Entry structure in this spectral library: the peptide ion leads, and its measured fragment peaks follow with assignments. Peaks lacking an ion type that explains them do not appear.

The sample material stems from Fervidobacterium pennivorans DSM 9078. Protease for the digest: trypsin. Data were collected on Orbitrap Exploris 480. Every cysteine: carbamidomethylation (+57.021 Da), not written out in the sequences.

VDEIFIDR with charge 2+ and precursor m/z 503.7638
120.081|68 "imm(F)";
158.092|9 "y1-NH3";
175.119|86 "y1";
187.108|43 "a2";
201.122|8 "internal-ID-CO";
215.103|75 "b2";
215.139|13 "internal-EI-CO";
217.082|5 "internal-DE-CO";
229.120|3 "internal-ID";
233.164|11 "internal-IF-CO";
243.135|7 "internal-EI";
245.077|23 "internal-DE";
261.160|7 "internal-IF";
273.120|11 "y2-NH3";
290.147|14 "y2";
316.151|5 "a3";
344.146|37 "b3";
358.159|7 "internal-DEI";
386.204|6 "y3-NH3";
403.231|26 "y3";
533.270|6 "y4-NH3";
550.299|100 "y4";
663.382|46 "y5";
774.417|9 "y6-H2O";
792.425|63 "y6";
889.439|3 "y7-H2O";
907.451|80 "y7"
Confidence in the match: 99%

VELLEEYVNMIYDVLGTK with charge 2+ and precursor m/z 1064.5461
129.102|4 "y1-H2O";
136.075|5 "imm(Y)";
147.112|6 "y1";
199.180|9 "internal-LL-CO";
201.123|17 "a2";
215.139|5 "internal-EL-CO";
227.174|13 "internal-LL";
229.118|100 "b2";
243.134|24 "internal-EL";
246.090|3 "internal-NM";
248.160|4 "y2";
259.092|7 "internal-EE";
293.113|4 "internal-EY";
305.182|25 "y3";
338.207|4 "internal-ELL-H2O";
342.202|70 "b3";
345.160|2 "internal-VNM";
356.218|15 "internal-ELL";
359.171|6 "internal-NMI";
372.176|14 "internal-LEE";
378.166|3 "internal-YDV";
392.182|7 "internal-EYV";
400.251|2 "y4-H2O";
404.145|4 "internal-EEY-H2O";
418.266|27 "y4";
422.157|7 "internal-EEY";
427.290|6 "a4";
455.287|9 "b4";
485.263|11 "internal-ELLE";
491.249|3 "internal-IYDV";
508.224|4 "internal-YVNM";
517.332|19 "y5";
521.222|3 "internal-EEYV";
535.239|4 "internal-LEEY";
584.329|9 "b5";
632.363|16 "y6";
695.364|2 "b6-H2O";
713.371|8 "b6";
764.367|3 "y13-NH3 2+";
795.422|36 "y7";
858.424|2 "b7-H2O";
876.429|8 "b7";
908.506|25 "y8";
975.505|3 "b8";
1039.550|17 "y9";
1135.581|3 "y10-H2O";
1136.566|5 "y10-NH3";
1153.590|50 "y10";
1220.581|3 "b10";
1235.645|3 "y11-NH3";
1252.660|33 "y11";
1415.732|27 "y12";
1526.754|4 "y13-H2O";
1544.764|22 "y13";
1655.786|4 "y14-H2O";
1656.804|6 "y14-H2O M+1";
1673.816|23 "y14";
1786.888|6 "y15"
Confidence in the match: 99%

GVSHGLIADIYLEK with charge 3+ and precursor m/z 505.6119
129.102|99 "a2";
130.086|35 "y1-NH3";
136.076|65 "imm(Y)";
143.118|6 "internal-GL-CO";
147.113|54 "y1";
157.097|10 "b2";
159.077|8 "internal-AD-CO";
171.113|12 "internal-GL";
187.072|11 "internal-AD";
197.104|6 "internal-SH-CO";
201.123|29 "internal-DI-CO";
215.139|12 "internal-LE-CO";
225.098|23 "internal-SH";
229.118|13 "internal-DI";
243.134|11 "internal-LE";
249.160|32 "internal-IY-CO";
258.144|48 "y2-H2O";
276.156|47 "y2";
277.155|32 "internal-IY";
282.120|11 "internal-SHG";
300.154|17 "internal-IAD";
381.186|6 "b4";
389.239|46 "y3";
392.182|22 "internal-DIY";
395.203|12 "internal-SHGL";
406.197|12 "internal-YLE";
438.209|22 "b5";
523.302|35 "a6";
533.276|10 "b6-H2O";
551.293|76 "b6";
552.301|100 "y4";
636.378|15 "a7";
664.377|41 "b7";
665.384|44 "y5";
735.412|9 "b8";
780.414|44 "y6";
850.442|40 "b9";
851.445|56 "y7"
Confidence in the match: 99%

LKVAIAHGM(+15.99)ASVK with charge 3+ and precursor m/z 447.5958
129.102|100 "y1-H2O";
130.086|8 "y1-NH3";
147.113|12 "y1";
225.161|1 "b2-NH3";
228.169|1 "y2-H2O";
242.187|4 "b2";
246.179|3 "y2";
341.188|3 "y7-CH4SO 2+";
373.185|5 "y7 2+";
376.708|2 "y8-CH4SO 2+";
408.704|6 "y8 2+";
409.902|2 "y12 3+";
465.246|5 "y9 2+";
468.764|4 "y10-CH4SO 2+";
487.283|2 "y5-CH4SO";
500.766|7 "y10 2+";
518.303|6 "y11-CH4SO 2+";
544.307|6 "y6-CH4SO";
550.299|13 "y11 2+";
608.308|7 "y6";
614.352|3 "y12 2+";
745.367|7 "y7";
752.400|7 "y8-CH4SO";
816.398|8 "y8";
929.492|3 "y9";
1000.514|2 "y10"
Confidence in the match: 99%